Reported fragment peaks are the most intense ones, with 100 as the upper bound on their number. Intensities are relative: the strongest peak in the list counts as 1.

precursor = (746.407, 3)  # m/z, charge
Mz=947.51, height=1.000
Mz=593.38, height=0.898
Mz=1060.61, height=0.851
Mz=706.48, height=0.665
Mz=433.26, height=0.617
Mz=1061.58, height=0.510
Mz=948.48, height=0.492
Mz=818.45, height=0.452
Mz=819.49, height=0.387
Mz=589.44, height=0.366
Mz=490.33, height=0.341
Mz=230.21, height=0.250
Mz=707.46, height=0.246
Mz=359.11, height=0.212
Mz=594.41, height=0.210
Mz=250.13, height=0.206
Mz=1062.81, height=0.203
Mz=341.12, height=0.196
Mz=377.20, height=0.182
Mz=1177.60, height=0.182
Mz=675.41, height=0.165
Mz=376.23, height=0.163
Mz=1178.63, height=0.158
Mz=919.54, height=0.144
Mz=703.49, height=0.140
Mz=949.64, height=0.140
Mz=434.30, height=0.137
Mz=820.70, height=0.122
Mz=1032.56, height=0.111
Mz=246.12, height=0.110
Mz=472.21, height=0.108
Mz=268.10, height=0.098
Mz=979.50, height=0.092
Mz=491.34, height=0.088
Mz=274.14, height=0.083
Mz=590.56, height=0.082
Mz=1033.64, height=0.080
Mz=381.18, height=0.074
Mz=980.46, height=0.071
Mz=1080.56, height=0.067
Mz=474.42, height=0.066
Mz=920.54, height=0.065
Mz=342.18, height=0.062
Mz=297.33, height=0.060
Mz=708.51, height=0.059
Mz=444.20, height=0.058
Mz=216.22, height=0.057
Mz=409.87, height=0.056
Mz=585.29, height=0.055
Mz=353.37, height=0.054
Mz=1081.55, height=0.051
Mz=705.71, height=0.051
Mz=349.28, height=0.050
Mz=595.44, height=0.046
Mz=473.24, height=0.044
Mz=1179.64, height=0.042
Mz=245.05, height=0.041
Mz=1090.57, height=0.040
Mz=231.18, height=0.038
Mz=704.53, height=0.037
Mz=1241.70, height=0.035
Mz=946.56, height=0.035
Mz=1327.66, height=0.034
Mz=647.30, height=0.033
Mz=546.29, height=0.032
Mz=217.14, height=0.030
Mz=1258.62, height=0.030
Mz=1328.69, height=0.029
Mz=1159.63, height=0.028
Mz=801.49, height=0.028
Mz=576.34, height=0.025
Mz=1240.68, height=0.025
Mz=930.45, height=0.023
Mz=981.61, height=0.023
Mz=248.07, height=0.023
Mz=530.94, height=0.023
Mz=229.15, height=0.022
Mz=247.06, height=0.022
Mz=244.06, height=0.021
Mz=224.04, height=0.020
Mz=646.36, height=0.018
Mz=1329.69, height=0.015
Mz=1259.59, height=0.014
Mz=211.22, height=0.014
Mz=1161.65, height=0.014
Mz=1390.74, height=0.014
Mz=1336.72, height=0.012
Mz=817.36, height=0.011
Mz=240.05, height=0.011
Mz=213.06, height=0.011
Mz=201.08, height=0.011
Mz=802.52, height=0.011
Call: (tmt)-FIVNDELPTC(cam)ILC(cam)GK(tmt) (0.99)
Theoretical neutral mass: 2236.2001 Da
Matched intensity: 73%
Cleavages seen: 13 of 14
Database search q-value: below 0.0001
Protein match: Dimethylaniline monooxygenase [N-oxide-forming] 4 (Fmo4, Q8VHG0)
Position in protein: 280-294
Measured neutral mass: 2236.199 Da
Residues whose order the peaks leave open: V3-N4
Annotated peaks:
- 376.23: y1
- 433.26: y2
- 593.38: y3
- 297.33: y3(2+)
- 706.48: y4
- 819.49: y5
- 979.50: y6
- 1080.56: y7
- 1177.60: y8
- 377.20: b1
- 490.33: b2
- 703.49: b4
- 818.45: b5
- 947.51: b6
- 1060.61: b7
- 530.94: b7(2+)
- 1258.62: b9
- 576.34: y3-NH3
- 1159.63: y8-H2O
- 930.45: b6-NH3
- 1240.68: b9-H2O
- 1241.70: b9-NH3
- 349.28: a1
- 675.41: a4
- 919.54: a6
- 589.44: b3 or y8(2+)
- 434.30: y2 iso1
- 491.34: b2 iso1
- 594.41: y3 iso1
- 704.53: b4 iso1
- 707.46: y4 iso1
- 948.48: b6 iso1
- 980.46: y6 iso1
- 1061.58: b7 iso1
- 1081.55: y7 iso1
- 1178.63: y8 iso1
- 1259.59: b9 iso1

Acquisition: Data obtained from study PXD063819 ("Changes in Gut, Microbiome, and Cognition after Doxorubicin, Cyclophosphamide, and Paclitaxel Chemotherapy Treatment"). The sample material stems from Mus musculus. The proteins had been digested by trypsin. For these measurements the instrument was Orbitrap Eclipse. Fragment m/z values are accurate only to about 0.5.